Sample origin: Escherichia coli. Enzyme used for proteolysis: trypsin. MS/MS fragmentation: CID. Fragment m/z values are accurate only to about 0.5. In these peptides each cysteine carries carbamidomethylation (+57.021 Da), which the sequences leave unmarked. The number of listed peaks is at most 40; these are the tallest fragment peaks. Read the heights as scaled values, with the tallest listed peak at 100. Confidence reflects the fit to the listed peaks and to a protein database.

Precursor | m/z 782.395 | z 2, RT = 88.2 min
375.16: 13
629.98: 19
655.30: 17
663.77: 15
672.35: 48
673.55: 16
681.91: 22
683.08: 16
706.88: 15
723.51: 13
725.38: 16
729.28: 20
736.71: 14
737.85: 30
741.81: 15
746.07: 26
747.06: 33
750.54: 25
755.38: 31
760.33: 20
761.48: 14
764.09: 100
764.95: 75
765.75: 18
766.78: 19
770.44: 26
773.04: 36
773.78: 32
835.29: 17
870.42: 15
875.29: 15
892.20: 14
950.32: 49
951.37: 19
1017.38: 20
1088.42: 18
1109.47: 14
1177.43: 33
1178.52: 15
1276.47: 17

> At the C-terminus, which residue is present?
Arginine, symbol R.

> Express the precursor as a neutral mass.
The expression (m/z − 1.00728) × 2 evaluates to 1562.775 Da.

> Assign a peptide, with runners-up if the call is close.
WTVNLDM[+31.9898]PSLSLR
P(correct): 90%

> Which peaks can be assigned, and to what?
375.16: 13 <y3>
629.98: 19 <unassigned>
655.30: 17 <y6-NH3>
663.77: 15 <unassigned>
672.35: 48 <y6>
673.55: 16 <unassigned>
681.91: 22 <unassigned>
683.08: 16 <unassigned>
706.88: 15 <unassigned>
723.51: 13 <unassigned>
725.38: 16 <unassigned>
729.28: 20 <b6>
736.71: 14 <unassigned>
737.85: 30 <unassigned>
741.81: 15 <unassigned>
746.07: 26 <unassigned>
747.06: 33 <unassigned>
750.54: 25 <unassigned>
755.38: 31 <unassigned>
760.33: 20 <unassigned>
761.48: 14 <unassigned>
764.09: 100 <unassigned>
764.95: 75 <unassigned>
765.75: 18 <unassigned>
766.78: 19 <unassigned>
770.44: 26 <unassigned>
773.04: 36 <prec-H2O²⁺>
773.78: 32 <unassigned>
835.29: 17 <y7>
870.42: 15 <unassigned>
875.29: 15 <b7-NH3>
892.20: 14 <b7>
950.32: 49 <y8>
951.37: 19 <y8 13C>
1017.38: 20 <unassigned>
1088.42: 18 <unassigned>
1109.47: 14 <unassigned>
1177.43: 33 <y10>
1178.52: 15 <y10 13C>
1276.47: 17 <b11 or y11>

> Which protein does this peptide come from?
Outer membrane protein assembly factor BamB (bamB, P77774), residues 183 to 195.